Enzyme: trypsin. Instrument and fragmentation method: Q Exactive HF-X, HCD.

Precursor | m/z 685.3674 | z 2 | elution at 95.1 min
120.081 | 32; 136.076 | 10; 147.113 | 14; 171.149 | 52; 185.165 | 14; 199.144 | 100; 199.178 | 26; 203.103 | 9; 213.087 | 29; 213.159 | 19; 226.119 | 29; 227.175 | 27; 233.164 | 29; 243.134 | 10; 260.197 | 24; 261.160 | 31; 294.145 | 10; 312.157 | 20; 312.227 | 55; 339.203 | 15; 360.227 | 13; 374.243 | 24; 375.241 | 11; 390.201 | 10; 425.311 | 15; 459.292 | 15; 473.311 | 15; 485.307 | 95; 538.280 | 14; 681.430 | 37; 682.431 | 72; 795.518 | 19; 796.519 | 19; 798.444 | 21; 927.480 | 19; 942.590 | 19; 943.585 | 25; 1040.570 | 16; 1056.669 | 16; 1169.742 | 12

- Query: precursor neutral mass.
  Taking the proton mass 1.00728 off the m/z and then multiplying by 2 gives 1368.720 Da.

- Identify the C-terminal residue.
  Lysine [K].

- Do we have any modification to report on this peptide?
  No.

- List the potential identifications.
  ETVLEFLYDLK
How sure: confident, 99%
Close rivals: none found

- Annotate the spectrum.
  * 120.081 = Imm-F
* 213.087 = b2-18
* 260.197 = y2
* 798.444 = y6
* 312.157 = b3-18
* 927.480 = y7
* 1040.570 = y8
* 538.280 = y4
* 147.113 = y1
* 136.076 = Imm-Y
* 390.201 = internal-LEF
* 203.103 = a2

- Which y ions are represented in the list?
  y1, y2, y4, y6, y7 and y8.